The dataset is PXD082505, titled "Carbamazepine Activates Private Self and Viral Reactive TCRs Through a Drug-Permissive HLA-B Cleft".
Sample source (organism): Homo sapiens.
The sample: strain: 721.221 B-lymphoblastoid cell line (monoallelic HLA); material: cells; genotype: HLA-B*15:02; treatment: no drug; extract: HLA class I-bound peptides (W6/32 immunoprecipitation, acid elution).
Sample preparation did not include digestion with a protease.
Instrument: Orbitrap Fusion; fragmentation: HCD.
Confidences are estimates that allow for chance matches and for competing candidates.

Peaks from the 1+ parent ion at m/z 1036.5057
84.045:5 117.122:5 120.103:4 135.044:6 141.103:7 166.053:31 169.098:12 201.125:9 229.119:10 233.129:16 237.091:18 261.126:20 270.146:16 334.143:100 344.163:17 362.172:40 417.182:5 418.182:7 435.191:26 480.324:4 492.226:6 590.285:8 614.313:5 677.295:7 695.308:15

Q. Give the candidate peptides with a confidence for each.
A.
- EVIPYTPAM(ox) - secure

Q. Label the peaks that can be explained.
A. immonium E-H2O 84.05; PA-CO internal 141.10; y1 166.05; PA internal 169.10; a2 201.13; b2 229.12; PY-CO internal 233.13; y2 237.09; PY internal 261.13; y3-CH4SO 270.15; y3 334.14; PYT-H2O internal 344.16; PYT internal 362.17; y4-H2O 417.18; y4 435.19; y6-H2O 677.30; y6 695.31

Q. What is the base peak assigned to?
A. At m/z 334.143 the ion is y3, which denotes the last 3 residues (PAM), charge 1+.

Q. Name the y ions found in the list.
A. y1, y2, y3, y4 and y6.

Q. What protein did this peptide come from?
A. Heme oxygenase 1 (HMOX1, P09601), residues 103 to 111.